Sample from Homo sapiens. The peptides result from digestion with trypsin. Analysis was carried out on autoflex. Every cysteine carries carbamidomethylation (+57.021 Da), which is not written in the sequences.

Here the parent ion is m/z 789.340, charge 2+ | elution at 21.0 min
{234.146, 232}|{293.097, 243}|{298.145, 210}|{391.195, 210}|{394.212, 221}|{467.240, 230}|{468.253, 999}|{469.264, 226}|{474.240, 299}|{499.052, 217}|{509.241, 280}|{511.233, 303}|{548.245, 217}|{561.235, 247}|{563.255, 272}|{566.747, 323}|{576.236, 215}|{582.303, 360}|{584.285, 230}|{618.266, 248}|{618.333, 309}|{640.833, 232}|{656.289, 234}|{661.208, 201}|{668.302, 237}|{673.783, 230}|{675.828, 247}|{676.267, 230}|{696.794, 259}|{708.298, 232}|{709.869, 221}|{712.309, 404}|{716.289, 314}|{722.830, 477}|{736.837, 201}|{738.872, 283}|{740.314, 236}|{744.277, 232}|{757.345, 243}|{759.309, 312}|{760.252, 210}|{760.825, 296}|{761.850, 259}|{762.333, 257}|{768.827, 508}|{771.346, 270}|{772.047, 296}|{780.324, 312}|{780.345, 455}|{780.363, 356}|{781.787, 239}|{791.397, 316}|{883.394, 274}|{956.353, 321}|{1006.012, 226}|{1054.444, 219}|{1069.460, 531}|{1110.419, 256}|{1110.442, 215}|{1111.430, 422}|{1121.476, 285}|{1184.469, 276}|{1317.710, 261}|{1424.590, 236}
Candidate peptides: {"GPPAADGEDGQDPHSK": "almost certain"}
Modifications: none | Explained intensity: 26% | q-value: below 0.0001 | Precursor neutral mass: 1576.665 Da | Cleavage: one end was not made by the enzyme | Order not shown by the fragments: P3-A5, G7-E8, D9-D12, P13-H14
Peaks accounted for: y(2) +SK at 234.146 | y(4) +PH at 468.253 | y(8) at 883.394 | y(10) +GE at 1069.460 | y(11) +D at 1184.469 | y(14)^2 +PAA at 712.309 | y(15)^2 +P at 760.825 | b(5) at 394.212 | b(6) +D at 509.241 | b(12) at 1110.442 | b(15)^2 +PHS at 716.289 | b(7)-H2O at 548.245 | p-H2O^2 at 780.345